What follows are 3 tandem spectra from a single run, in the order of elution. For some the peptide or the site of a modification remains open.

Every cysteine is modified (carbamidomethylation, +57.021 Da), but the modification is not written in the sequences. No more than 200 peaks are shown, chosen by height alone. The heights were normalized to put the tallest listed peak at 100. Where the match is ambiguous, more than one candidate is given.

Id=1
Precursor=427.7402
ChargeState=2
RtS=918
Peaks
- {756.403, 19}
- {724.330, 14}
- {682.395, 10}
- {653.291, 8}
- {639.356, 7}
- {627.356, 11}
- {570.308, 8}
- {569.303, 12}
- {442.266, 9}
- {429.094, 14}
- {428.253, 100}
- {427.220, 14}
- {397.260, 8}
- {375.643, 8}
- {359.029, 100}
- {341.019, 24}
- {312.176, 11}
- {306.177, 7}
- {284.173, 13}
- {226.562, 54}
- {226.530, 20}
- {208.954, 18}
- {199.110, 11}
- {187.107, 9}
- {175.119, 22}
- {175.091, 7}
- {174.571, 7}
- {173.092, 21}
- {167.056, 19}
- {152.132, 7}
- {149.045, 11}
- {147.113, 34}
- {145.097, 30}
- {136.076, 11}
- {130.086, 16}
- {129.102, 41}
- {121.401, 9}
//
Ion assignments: 129.102 y1-H2O, 147.113 y1, 145.097 a2, 173.092 b2, 130.086 y1-NH3, 284.173 y2, 569.303 y5, 682.395 y6, 570.308 y5 M+1, 397.260 y3
Rank 1: TAIGDIHK
Match confidence: 99%
Close rivals: none found
Chemical formula: C37H63N11O12; Bond coverage: 5 of 7; Observed mass: 853.466 Da

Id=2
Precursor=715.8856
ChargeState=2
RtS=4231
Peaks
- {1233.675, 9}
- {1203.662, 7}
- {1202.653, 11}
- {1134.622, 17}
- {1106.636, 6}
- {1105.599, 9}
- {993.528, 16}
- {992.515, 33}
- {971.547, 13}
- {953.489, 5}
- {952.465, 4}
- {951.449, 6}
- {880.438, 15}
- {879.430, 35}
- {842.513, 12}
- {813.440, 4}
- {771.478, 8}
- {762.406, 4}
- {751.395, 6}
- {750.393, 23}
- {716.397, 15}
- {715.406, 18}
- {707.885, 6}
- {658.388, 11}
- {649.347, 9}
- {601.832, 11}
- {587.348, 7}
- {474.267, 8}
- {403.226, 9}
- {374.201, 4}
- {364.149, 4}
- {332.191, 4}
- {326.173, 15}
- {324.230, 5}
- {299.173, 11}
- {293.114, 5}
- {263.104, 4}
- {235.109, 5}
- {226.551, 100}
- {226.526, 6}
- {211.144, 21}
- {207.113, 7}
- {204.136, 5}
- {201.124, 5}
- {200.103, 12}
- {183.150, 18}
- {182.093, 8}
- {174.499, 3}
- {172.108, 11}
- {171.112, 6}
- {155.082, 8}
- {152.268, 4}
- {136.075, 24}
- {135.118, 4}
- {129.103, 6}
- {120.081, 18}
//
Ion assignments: 879.430 y8, 992.515 y9, 750.393 y7, 120.081 imm. F, 326.173 b3, 880.438 y8 M+1, 200.103 internal AAG, 601.832 y11^2+, 1202.653 y11, 649.347 y6, 1105.599 y10, 1203.662 y11 M+1, 751.395 y7 M+1, 201.124 a2, 324.230 internal PLL
Rank 1: IDPLLETQFAAGR
Match confidence: 99%
Close rivals: none found
Chemical formula: C64H103N17O20; Bond coverage: 6 of 12; Observed mass: 1429.757 Da

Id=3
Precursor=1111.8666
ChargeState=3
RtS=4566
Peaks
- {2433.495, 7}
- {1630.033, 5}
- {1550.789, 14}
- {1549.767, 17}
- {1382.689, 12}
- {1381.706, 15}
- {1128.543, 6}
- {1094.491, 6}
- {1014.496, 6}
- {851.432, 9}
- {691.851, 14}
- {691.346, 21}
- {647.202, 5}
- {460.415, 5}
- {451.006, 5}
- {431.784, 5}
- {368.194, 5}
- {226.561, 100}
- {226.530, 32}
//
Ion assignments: 691.346 y14^2+, 1549.767 y16, 1381.706 y14, 691.851 y14^2+ M+1, 851.432 y9, 1014.496 y10, 1128.543 y11, 368.194 internal PGVN
Rank 1: YVGSGQYEPLYDQVGGAPAPGVNYGATGGAYVR
Match confidence: 60%
Close rivals: none found
Observed mass: 3332.578 Da

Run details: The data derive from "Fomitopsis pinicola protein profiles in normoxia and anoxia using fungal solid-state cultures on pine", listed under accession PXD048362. Species: Fomitopsis pinicola. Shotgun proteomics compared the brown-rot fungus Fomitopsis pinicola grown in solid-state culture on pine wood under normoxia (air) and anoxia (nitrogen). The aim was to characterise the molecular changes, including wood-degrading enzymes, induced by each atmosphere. Proteins were proteolysed with trypsin. Data were collected on Orbitrap Exploris 480.